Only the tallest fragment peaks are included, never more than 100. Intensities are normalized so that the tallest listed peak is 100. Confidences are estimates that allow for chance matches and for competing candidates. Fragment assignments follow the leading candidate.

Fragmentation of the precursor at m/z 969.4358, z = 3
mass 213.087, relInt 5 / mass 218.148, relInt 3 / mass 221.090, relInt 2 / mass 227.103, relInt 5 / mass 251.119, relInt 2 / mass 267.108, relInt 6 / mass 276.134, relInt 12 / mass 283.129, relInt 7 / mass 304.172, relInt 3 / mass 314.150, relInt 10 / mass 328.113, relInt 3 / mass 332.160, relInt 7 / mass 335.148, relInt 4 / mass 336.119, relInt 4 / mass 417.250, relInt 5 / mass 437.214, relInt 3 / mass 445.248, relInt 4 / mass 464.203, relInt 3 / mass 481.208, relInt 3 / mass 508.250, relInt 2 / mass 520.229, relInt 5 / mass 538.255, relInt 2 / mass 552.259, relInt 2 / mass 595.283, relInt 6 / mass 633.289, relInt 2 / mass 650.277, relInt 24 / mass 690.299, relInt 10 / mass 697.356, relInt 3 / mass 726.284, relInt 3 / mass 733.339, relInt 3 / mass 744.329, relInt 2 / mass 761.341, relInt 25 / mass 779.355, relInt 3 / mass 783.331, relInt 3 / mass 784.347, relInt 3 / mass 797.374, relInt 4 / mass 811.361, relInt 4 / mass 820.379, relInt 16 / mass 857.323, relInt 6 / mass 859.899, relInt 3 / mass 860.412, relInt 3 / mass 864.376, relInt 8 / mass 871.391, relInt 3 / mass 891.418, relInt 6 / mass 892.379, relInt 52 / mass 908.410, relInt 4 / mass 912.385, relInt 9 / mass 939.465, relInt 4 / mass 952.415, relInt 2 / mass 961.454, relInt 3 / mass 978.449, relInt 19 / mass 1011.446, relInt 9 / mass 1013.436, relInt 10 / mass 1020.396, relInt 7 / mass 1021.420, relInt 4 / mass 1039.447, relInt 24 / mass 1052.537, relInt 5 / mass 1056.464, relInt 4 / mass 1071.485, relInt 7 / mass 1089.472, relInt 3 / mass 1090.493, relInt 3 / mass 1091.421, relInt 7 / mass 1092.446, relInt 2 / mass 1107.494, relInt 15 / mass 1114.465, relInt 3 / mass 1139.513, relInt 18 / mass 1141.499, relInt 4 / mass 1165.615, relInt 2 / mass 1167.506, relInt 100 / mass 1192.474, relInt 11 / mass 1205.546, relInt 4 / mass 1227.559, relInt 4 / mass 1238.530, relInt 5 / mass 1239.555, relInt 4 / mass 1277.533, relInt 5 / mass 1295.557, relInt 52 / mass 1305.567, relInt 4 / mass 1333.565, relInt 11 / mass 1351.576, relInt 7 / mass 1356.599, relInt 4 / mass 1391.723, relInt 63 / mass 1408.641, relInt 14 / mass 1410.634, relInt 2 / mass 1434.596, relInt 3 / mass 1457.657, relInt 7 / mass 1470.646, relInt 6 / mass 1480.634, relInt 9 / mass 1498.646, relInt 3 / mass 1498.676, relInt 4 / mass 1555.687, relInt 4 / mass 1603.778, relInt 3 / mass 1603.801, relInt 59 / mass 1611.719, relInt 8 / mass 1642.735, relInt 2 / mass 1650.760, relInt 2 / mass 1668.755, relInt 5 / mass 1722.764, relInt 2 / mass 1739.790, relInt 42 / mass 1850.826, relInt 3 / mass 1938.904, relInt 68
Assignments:
227.103  internal PE
267.108  internal HE
276.134  internal FQ
283.129  y2
304.172  b2
314.150  internal PSF-18
332.160  internal PSF
437.214  y8-18^2+
464.203  b3
520.229  b8^2+
650.277  y5
690.299  b5
733.339  a6
761.341  b6
797.374  b13-18^2+
820.379  y7
864.376  a7
891.418  y8
892.379  b7
978.449  y9
1011.446  a8
1021.420  b8-18
1039.447  b8
1089.472  y10-18
1107.494  y10
1139.513  a9
1167.506  b9
1238.530  y11
1277.533  y12-18
1295.557  y12
1333.565  b11-18
1351.576  b11
1408.641  y13
1480.634  b12-18
1498.646  b12
1555.687  y14
1611.719  b13
1642.735  y15
1650.760  b14-18
1668.755  b14
1739.790  y16
1850.826  y17-17
Sequence: FRC[+57.0215]PEAMFQPSFLGMESAGIHETTY
Probability: 99%
Next best: none close
Elemental formula: C129H188N32O39S3
Mass error: -0.6 ppm
Neutral mass: 2905.286 Da
Order taken from the database: F1-R2, P4-E5, G19-I20, H21-T23, T24-Y25

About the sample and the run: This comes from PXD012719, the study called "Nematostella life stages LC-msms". Organism(s): Nematostella vectensis. Proteolytic enzyme: trypsin. The measurements were made on Q Exactive. Charge deconvolution was applied to those fragments whose charge was readable.